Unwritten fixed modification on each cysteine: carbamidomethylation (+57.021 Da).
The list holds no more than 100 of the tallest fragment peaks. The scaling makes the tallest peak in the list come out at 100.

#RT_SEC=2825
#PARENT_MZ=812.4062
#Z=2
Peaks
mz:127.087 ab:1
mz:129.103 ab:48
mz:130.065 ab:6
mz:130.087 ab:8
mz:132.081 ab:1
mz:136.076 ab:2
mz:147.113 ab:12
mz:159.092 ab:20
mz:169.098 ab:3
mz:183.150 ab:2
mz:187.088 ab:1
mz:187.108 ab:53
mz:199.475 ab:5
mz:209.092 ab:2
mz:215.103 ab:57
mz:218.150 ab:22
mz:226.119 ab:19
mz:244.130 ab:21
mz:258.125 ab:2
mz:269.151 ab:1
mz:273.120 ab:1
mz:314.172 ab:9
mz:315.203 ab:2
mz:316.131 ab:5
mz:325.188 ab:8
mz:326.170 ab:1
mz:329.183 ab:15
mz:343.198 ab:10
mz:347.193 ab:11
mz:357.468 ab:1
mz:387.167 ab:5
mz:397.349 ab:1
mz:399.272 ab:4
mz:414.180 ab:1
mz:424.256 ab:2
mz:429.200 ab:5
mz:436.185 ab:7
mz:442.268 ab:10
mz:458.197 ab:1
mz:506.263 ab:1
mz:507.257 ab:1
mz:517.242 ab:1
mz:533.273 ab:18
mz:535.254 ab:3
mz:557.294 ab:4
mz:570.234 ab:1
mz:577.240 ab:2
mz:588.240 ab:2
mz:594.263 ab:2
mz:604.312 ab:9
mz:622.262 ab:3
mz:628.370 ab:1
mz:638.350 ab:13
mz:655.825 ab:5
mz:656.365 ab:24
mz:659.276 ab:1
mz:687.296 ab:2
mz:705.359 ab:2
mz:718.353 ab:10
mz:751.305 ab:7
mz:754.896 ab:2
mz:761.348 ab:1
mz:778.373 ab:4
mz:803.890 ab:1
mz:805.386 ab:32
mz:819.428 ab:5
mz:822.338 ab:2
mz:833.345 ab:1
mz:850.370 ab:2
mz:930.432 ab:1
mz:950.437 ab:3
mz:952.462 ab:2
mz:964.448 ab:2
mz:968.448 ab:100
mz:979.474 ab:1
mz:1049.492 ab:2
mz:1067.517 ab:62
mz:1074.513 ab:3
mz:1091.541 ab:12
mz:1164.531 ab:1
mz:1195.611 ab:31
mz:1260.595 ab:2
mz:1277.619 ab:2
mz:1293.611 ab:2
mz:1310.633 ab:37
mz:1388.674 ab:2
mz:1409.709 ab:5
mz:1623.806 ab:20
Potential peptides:
1) DVVDKVYSNAWEAK: 0.99
Monoisotopic mass: 1622.7940 Da | Mass error: +2.3 ppm | Matched intensity: 87% | Bonds covered: 13 of 13 | Source protein: 2-hydroxyacyl-CoA dehydratase subunit D (fldB, A0A0B7GS50) | Residues: 27-40 | Observed mass: 1622.798 Da
Fragment ions: 968.448 -> y8; 1067.517 -> y9; 215.103 -> b2; 187.108 -> a2; 129.103 -> y1-H2O; 1310.633 -> y11; 805.386 -> y7; 1195.611 -> y10; 656.365 -> b6; 218.150 -> y2; 244.130 -> int. DK; 159.092 -> W immonium; 1623.806 -> prec; 533.273 -> y4; 329.183 -> y3-H2O; 638.350 -> b6-H2O; 1091.541 -> b10; 147.113 -> y1; 347.193 -> y3; 718.353 -> y6; 343.198 -> int. VDK; 442.268 -> int. VVDK; 314.172 -> b3; 604.312 -> y5; 130.087 -> y1-NH3; 436.185 -> int. YSNA; 819.428 -> b7; 429.200 -> b4; 387.167 -> int. AWE; 316.131 -> int. WE; 1409.709 -> y12; 655.825 -> y11++; 557.294 -> b5; 950.437 -> y8-H2O; 1074.513 -> b10-NH3; 1293.611 -> y11-NH3; 705.359 -> y12++; 1260.595 -> b11-NH3; 258.125 -> int. AW; 136.076 -> Y immonium; 1277.619 -> b11; 754.896 -> y13++; 273.120 -> int. SNA; 628.370 -> a6; 803.890 -> prec-NH3++; 506.263 -> int. DKVY

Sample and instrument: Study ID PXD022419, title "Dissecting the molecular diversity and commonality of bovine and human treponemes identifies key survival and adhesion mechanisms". Cell pellets lysed in SDS/DTT with heating and sonication, FASP digestion with trypsin, desalted; nanoLC on a 50 cm C18 column with a 90 min gradient; Q Exactive data-dependent top-10 HCD. The digest was prepared with trypsin. These spectra were measured on Q Exactive.